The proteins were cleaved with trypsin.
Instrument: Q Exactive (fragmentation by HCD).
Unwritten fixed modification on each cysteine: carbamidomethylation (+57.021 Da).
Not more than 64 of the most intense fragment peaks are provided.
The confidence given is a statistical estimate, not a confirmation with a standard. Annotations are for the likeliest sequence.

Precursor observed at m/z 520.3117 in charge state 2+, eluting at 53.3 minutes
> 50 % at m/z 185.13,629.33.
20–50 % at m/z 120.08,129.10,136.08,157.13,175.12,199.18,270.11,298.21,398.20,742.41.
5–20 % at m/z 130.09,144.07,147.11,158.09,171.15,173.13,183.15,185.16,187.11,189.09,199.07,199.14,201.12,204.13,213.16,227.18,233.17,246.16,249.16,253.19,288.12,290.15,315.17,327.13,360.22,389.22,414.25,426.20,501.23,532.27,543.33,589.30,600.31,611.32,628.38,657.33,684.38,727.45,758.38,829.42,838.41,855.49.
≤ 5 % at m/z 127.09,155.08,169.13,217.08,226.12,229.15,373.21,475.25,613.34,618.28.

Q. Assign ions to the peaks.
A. 147.11 [y1 +K], 204.13 [y2 +G], 360.22 [y4 +GV], 475.25 [y5 +D], 532.27 [y6 +G], 629.33 [y7 +P], 315.17 [y7(2+)], 742.41 [y8 +I], 855.49 [y9 +I], 185.13 [b2 +IA], 298.21 [b3 +I], 129.10 [y1-H2O], 130.09 [y1-NH3], 187.11 [y2-NH3], 611.32 [y7-H2O], 157.13 [a2], 127.09 [int(PG-CO)], 155.08 [int(PG)], 199.18 [int(II-CO)], 227.18 [int(II)], 270.11 [int(PGD)], 327.13 [int(PGDG)], 426.20 [int(PGDGV)]

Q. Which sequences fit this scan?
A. IAIIPGDGVGK (prob. 99%)

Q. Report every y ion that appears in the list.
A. y1, y2, y4, y5, y6, y7, y8 and y9.

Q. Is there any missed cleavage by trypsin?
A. It has none.

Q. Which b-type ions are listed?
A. b2 and b3.

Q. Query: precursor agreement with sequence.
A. Error +1.4 ppm vs. calculated m/z 520.3109.